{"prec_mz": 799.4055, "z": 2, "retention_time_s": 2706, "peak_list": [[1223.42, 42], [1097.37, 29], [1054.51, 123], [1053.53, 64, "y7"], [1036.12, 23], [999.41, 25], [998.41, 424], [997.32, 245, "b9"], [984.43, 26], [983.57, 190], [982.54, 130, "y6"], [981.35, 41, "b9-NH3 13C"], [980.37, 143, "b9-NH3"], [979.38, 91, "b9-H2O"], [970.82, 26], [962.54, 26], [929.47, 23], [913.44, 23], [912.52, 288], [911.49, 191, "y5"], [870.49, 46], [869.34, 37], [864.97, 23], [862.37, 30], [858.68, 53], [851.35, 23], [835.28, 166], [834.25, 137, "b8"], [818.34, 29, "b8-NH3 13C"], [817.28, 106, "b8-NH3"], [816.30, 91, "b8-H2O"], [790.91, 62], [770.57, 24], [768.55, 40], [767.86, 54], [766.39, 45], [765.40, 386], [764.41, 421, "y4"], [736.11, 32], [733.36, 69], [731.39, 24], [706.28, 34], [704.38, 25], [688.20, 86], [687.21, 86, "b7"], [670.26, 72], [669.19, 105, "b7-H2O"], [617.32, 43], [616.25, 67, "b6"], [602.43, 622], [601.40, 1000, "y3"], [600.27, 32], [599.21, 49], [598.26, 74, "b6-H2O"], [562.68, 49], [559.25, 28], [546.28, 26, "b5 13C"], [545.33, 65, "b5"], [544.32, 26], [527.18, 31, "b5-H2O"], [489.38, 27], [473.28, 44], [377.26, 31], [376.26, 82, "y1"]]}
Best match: EDTAQAAFYPQK[TMT6plex]
Probability: 0.99
Molecular formula: C69[13C]4H109N16[15N]O23
Calculated mass: 1596.7987 Da
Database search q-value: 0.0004
Source protein: Tight junction protein 1 (TJP1, Q07157)
Protein positions: 1491-1502
Observed mass: 1596.796 Da
Order not shown by the fragments: E1-Q5, P10-Q11

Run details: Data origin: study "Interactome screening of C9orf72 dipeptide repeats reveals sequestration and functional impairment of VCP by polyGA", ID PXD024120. Material from Homo sapiens was analysed. Experimental condition: strain: HEK293T; material: cells; extract: streptavidin pull-down of biotinylated proteins; mixed conditions: BioID2 alone, BioID2-polyGP, -polyGA, -polyPA, -polyGR, -polyPR, pools. enzyme=trypsin. These are CID spectra acquired on Orbitrap Fusion Lumos. Low-resolution MS/MS; allow 0.5 m/z on fragment masses.